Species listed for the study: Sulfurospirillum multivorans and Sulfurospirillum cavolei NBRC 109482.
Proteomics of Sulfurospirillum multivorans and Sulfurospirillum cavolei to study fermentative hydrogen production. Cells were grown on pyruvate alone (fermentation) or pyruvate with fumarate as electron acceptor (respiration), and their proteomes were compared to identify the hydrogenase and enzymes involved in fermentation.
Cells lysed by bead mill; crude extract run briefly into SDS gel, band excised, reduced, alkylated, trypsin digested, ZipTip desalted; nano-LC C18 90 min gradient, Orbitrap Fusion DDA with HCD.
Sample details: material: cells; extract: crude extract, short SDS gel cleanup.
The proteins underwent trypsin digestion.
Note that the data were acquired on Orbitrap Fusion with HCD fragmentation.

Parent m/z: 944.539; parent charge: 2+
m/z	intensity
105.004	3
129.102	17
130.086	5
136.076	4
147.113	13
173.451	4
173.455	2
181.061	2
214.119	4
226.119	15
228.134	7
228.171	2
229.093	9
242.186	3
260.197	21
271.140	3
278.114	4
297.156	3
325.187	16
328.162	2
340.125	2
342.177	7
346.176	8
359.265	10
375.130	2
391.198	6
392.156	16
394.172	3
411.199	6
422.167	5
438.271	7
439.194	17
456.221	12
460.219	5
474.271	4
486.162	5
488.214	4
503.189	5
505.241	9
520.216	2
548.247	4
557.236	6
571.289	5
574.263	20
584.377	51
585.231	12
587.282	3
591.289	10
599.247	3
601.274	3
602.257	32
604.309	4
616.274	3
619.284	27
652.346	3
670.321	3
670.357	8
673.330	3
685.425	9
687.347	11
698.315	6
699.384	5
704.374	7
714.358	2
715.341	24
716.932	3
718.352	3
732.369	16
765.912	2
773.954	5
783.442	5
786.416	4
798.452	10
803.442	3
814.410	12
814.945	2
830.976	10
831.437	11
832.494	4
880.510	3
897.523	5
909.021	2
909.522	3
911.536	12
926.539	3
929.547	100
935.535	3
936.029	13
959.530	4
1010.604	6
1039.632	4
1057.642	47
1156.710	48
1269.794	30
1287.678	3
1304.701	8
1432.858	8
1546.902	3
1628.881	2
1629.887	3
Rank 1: AGVNNYIVKPFTPQVLK
Chance of being right: 0.99
Theoretical neutral mass: 1887.0618 Da | Matched intensity: 81% | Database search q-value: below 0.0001 | Source protein: Chemotaxis regulator CheY (SMUL_2460, A0AA86E0A4) | Protein positions: 97-113 | Protein's organism: Sulfurospirillum multivorans | Observed mass: 1887.063 Da | Residues the ladder does not order: P13-Q14
Peaks accounted for: 147.113 = y1, 260.197 = y2, 359.265 = y3, 584.377 = y5, 685.425 = y6, 832.494 = y7, 929.547 = y8, 1057.642 = y9, 1156.710 = y10, 1269.794 = y11, 1432.858 = y12, 716.932 = y12 2+, 1546.902 = y13, 773.954 = y13 2+, 830.976 = y14 2+, 880.510 = y15 2+, 909.021 = y16 2+, 228.134 = b3, 342.177 = b4, 456.221 = b5, 619.284 = b6, 732.369 = b7, 831.437 = b8, 959.530 = b9, 1304.701 = b12, 1628.881 = b15, 814.945 = b15 2+, 129.102 = y1-H2O, 130.086 = y1-NH3, 242.186 = y2-H2O, 911.536 = y8-H2O, 1039.632 = y9-H2O, 439.194 = b5-NH3, 601.274 = b6-H2O, 602.257 = b6-NH3, 714.358 = b7-H2O, 715.341 = b7-NH3, 814.410 = b8-NH3, 1287.678 = b12-NH3, 591.289 = a6, 704.374 = a7, 803.442 = a8, 935.535 = precursor-H2O 2+, 936.029 = precursor-NH3 2+, 214.119 = VN internal, 226.119 = PQ internal, 228.171 = VK internal, 229.093 = NN internal, 271.140 = GVN internal, 278.114 = NY internal, 325.187 = PQV internal, 328.162 = VNN internal, 346.176 = PFT internal, 391.198 = NYI internal, 392.156 = NNY internal, 438.271 = PQVL internal, 474.271 = KPFT internal, 505.241 = NNYI internal, 571.289 = PFTPQ internal, 670.357 = PFTPQV internal, 136.076 = imm(Y), 909.522 = y16 2+ iso1, 1629.887 = b15 iso1